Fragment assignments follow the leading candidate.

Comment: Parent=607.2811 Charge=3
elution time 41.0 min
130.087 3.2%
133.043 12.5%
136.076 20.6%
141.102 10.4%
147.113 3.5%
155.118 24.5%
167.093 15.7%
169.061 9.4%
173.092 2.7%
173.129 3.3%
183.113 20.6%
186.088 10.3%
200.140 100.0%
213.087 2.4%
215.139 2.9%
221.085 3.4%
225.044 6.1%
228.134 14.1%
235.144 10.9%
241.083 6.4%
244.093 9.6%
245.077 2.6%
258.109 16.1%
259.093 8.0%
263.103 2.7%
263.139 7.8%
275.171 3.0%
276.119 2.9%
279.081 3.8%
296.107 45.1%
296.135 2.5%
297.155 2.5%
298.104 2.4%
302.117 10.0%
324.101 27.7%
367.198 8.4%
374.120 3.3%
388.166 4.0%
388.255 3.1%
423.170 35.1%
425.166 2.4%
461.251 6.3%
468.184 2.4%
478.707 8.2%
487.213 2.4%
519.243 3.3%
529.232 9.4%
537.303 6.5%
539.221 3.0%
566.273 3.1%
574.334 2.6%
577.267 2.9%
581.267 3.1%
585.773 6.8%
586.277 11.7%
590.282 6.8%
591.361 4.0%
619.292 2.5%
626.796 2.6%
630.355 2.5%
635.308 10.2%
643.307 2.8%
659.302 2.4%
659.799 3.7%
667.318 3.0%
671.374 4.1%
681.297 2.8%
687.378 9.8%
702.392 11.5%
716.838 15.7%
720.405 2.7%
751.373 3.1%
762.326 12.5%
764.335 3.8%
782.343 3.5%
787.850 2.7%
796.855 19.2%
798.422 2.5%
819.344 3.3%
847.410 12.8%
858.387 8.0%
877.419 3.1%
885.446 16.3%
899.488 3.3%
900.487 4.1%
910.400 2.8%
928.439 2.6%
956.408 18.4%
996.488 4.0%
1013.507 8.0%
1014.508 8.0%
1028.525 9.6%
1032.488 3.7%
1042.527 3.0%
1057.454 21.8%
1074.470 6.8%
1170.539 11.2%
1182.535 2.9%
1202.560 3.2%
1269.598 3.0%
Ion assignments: 200.14 a2; 423.17 int C(+57.02)YV; 1057.45 y9; 136.08 immonium Y; 796.86 y13^2; 956.41 y8; 258.11 y2-18; 716.84 y12^2; 228.13 b2; 847.41 b7-17; 133.04 immonium C(cam); 762.33 y7; 1170.54 y10; 635.31 y11^2; 244.09 int GDA; 529.23 y9^2; 478.71 y8^2; 259.09 y2-17; 585.77 y10^2; 590.28 y5; 388.17 b3; 519.24 y4; 374.12 y3-17; 1269.60 y11; 276.12 y2; 787.85 y13-18^2; 626.80 y11-17^2; 468.18 int TH(+57.02)GD
Top hit: NIC(+57.02)YVITH(+57.02)GDAKDQE
Match probability: 0.75
Could also be: NIC(+57.02)YVITHGD(+57.02)AKDQE (confidence 0.15)
Measured neutral mass: 1818.821 Da

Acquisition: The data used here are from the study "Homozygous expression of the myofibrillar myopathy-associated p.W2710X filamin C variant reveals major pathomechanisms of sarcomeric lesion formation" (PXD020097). Source species: Mus musculus. Sample details: material: soleus muscle fiber sarcoplasm, laser-microdissected; extract: tryptic digest. Protease for the digest: trypsin. Source instrument: Q Exactive.